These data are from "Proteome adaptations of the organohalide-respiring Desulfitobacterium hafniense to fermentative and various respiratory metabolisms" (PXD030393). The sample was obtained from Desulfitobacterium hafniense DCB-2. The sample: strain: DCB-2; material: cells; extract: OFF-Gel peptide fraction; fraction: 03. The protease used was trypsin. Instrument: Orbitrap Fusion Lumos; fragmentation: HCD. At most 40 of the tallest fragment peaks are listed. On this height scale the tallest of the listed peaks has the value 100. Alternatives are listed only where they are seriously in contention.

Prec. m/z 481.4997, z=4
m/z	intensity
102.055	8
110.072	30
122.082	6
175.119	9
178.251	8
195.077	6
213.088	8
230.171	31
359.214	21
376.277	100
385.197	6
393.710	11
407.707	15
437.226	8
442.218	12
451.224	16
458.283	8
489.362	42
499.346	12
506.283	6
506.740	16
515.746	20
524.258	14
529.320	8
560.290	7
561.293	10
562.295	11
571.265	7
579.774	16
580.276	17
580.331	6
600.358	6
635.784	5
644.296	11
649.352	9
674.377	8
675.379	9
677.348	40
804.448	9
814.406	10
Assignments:
376.277 → y1+
489.362 → y2+
359.214 → b1+
506.283 → b2+
677.348 → b4+
814.406 → b5+
407.707 → b5++
451.224 → b6++
515.746 → b7++
579.774 → b8++
644.296 → b9++
442.218 → b6-H2O++
506.740 → b7-H2O++
571.265 → b8-NH3++
635.784 → b9-NH3++
649.352 → a4+
102.055 → immonium E
110.072 → immonium H
230.171 → tag ion
580.276 → b8++ iso1
Best match: (+229.16)-EFGNHSEQEM(+15.99)IK(+229.16)
Confidence in the match: very high
Molecular formula: C77[13C]8H133N19[15N]2O27S | Precursor mass error: +4.5 ppm | Share of listed intensity explained: 72% | From protein: histidine kinase (Dhaf_2790, B8FX95) | Neutral mass: 1921.970 Da